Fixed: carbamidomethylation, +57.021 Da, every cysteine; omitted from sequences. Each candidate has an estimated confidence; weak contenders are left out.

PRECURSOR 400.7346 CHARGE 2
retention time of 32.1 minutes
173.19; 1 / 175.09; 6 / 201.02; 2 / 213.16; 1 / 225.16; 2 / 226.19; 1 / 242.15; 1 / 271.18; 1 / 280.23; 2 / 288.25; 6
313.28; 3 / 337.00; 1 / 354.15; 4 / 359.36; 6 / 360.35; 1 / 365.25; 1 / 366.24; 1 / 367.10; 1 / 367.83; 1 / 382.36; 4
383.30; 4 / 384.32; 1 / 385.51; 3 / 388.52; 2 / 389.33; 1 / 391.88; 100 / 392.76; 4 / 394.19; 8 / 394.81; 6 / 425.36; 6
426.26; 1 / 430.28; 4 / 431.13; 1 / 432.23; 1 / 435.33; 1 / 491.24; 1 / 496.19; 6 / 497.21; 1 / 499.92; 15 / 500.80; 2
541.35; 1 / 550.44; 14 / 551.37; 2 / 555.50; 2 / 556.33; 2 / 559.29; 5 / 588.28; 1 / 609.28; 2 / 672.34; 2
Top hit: QIEAALR
Confidence in the match: 99%
Also possible: -
Modified residues: none; Elemental formula: C34H61N11O11; Calculated monoisotopic mass: 799.4552 Da; Error: -0.7 ppm; Explained intensity: 57%; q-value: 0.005; Observed mass: 799.455 Da; Residues whose order the peaks leave open: none
Peak labels: y1 175.09 | y2 288.25 | y3 359.36 | y4 430.28 | y5 559.29 | y6 672.34 | b3-NH3 354.15 | b5-NH3 496.19 | parent-H2O++ 391.88 | y3 M+1 360.35 | y4 M+1 431.13 | b5-NH3 M+1 497.21

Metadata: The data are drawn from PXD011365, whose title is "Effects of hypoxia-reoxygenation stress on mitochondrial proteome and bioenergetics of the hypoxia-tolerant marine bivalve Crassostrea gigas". Species of origin: Magallana gigas. Experimental condition: material: gill mitochondria; extract: phosphoprotein-enriched mitochondrial proteins. Proteolytic enzyme: trypsin. Fragmentation technique: CID. Expect fragment mass errors of up to 0.5 m/z.